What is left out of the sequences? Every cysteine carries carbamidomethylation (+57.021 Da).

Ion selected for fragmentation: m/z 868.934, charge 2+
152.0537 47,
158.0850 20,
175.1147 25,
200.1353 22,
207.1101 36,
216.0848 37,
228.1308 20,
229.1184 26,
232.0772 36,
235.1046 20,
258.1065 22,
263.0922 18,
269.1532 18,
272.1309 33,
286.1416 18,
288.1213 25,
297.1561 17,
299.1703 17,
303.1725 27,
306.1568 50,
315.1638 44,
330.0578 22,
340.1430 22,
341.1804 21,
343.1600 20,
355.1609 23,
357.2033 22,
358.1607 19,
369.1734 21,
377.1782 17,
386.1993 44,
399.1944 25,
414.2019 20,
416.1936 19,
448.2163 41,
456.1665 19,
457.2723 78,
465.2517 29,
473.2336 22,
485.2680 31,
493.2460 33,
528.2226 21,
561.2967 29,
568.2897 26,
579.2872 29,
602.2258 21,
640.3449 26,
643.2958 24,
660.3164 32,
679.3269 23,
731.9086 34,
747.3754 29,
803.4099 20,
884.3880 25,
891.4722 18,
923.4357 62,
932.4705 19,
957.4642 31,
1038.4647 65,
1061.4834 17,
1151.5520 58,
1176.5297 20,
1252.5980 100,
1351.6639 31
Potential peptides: {"KADAVTLDGGMVFEAGR": "99%"}
Mods: none | Calculated mass: 1735.8563 Da | Bond coverage: 8 of 16 | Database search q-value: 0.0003 | Observed mass: 1735.853 Da | Stretches of unproven order: K1-D3, G9-V12, F13-E14, A15-R17
Assignments:
258.1065	int ADA
297.1561	b3-H2O
303.1725	y3
315.1638	b3
343.1600	int LDGG
369.1734	b4-NH3
386.1993	b4
414.2019	y4-H2O
457.2723	a5
485.2680	b5
579.2872	y5
923.4357	y9
1038.4647	y10
1151.5520	y11
1252.5980	y12
1351.6639	y13

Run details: enzyme=trypsin. Instrument: impact II.